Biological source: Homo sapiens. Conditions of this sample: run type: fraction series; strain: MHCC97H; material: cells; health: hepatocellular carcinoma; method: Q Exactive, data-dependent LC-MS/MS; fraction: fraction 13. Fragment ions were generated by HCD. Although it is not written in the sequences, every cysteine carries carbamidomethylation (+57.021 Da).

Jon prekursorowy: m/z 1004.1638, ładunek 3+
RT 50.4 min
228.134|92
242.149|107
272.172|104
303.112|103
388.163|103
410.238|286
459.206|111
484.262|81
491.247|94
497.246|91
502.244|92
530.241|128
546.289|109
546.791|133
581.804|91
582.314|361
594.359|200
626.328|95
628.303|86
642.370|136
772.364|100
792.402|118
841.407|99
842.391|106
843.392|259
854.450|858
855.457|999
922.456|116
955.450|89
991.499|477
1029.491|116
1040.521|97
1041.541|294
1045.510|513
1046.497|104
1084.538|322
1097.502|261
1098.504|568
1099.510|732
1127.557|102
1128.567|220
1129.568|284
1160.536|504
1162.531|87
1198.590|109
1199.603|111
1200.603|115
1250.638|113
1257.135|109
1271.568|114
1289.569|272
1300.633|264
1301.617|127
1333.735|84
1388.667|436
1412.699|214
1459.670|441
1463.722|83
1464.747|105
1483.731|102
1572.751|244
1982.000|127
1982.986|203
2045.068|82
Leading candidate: AGVCAALEAWPALQIAVEN[Deamidated]GFGGVHSQEK
Confidence: secure, 99%
Next best: nothing close
Mods: deamidation on N19 | Molecular formula: C133H204N36O42S | Mass error: +1.4 ppm | Intensity explained: 40% | Bonds covered: 16 of 28 | From protein: Pre-rRNA-processing protein TSR2 homolog (TSR2, Q969E8) | Position in protein: 14-42 | Protein's organism: Homo sapiens | Residues whose order the peaks leave open: A1-V3, L7-E8, P11-Q14, G20-F21, G22-V24, S26-K29
Marked peaks: 228.134: b3, 303.112: internal CAA, 388.163: b4, 410.238: internal PALQ, 459.206: b5, 491.247: y4, 502.244: a6, 530.241: b6, 594.359: internal PALQIA, 628.303: y5, 772.364: b8, 841.407: y8, 842.391: y16-NH3++, 843.392: b9, 991.499: y19++, 1029.491: b10, 1045.510: y10, 1084.538: y20++, 1160.536: y11, 1271.568: y12-H2O, 1289.569: y12, 1388.667: y13, 1459.670: y14, 1572.751: y15, 1982.000: y19